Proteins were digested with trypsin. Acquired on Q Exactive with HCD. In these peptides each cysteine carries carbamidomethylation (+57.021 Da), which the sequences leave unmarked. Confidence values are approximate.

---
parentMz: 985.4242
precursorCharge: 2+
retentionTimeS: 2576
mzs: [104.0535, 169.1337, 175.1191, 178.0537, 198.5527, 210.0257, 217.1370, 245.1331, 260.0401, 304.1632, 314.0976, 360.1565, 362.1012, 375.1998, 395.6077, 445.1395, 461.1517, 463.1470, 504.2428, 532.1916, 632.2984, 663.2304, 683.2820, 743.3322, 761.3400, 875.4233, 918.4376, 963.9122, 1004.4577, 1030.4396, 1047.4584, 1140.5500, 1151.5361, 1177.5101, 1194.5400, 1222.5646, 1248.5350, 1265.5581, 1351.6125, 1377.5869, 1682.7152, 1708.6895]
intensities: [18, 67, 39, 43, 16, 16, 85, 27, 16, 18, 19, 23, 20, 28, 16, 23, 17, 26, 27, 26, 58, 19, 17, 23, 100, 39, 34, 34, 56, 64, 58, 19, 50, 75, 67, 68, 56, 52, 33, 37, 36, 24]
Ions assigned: 104.0535 imm M | 175.1191 y1 | 217.1370 a2 | 245.1331 b2 | 304.1632 y2 | 360.1565 b3 | 362.1012 int(MDD) | 375.1998 y3 | 461.1517 int(DDTE) | 463.1470 int(MDDT) | 504.2428 y4 | 632.2984 y5 | 743.3322 y6-H2O | 761.3400 y6 | 918.4376 y7 | 1030.4396 y8-NH3 | 1047.4584 y8 | 1177.5101 y9-NH3 | 1194.5400 y9 | 1248.5350 y10-NH3 | 1265.5581 y10 | 1377.5869 y11-NH3 | 1708.6895 y14-NH3
Likeliest peptide: IMDDTEAFER[+0.9840]EQEAER
Certainty: probable
Also possible: none in contention
Mods: citrullination on R10
Theoretical neutral mass: 1968.8371 Da
Share of listed intensity explained: 61%
Cleavages seen: 12 of 15
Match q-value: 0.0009
Measured neutral mass: 1968.834 Da